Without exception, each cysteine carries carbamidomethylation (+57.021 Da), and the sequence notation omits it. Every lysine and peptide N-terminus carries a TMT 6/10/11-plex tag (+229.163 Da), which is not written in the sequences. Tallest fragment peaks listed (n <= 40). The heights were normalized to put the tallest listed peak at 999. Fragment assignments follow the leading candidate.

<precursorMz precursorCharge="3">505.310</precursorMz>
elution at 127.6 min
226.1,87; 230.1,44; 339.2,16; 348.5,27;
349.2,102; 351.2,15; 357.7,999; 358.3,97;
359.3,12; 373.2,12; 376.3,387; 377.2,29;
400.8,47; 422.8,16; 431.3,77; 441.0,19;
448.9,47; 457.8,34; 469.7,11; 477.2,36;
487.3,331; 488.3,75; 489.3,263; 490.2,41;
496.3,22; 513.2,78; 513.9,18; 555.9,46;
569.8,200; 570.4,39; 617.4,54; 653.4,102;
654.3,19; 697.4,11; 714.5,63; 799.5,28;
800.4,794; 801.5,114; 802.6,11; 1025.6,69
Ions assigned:
349.2	a1
357.7	y4++
376.3	y1
400.8	b4++
431.3	y5++
489.3	y2
569.8	b7++ or y7++
617.4	y3
653.4	b3
654.3	b3 M+1
714.5	y4
800.4	b4
801.5	b4 M+1
1025.6	b6
What it could be:
1. FIYFPQIK (confident, 99%)
Modified residues: only the fixed ones
Formula: C71[13C]8H118N12[15N]2O15
Theoretical neutral mass: 1512.9110 Da
Bond coverage: 5 of 7
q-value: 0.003
From protein: Abasic site processing protein HMCES (HMCES, Q96FZ2)
Protein positions: 141-148
Measured neutral mass: 1512.908 Da
Peptide ends: one end was not made by the enzyme
Order not fixed by the main ion series: F1-Y3

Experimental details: Sample from Homo sapiens. Sample details: fraction: 17. Digestion protease: trypsin. The fragmentation method was CID, and the measurements were made on Orbitrap Fusion Lumos. Expect fragment mass errors of up to 0.5 m/z.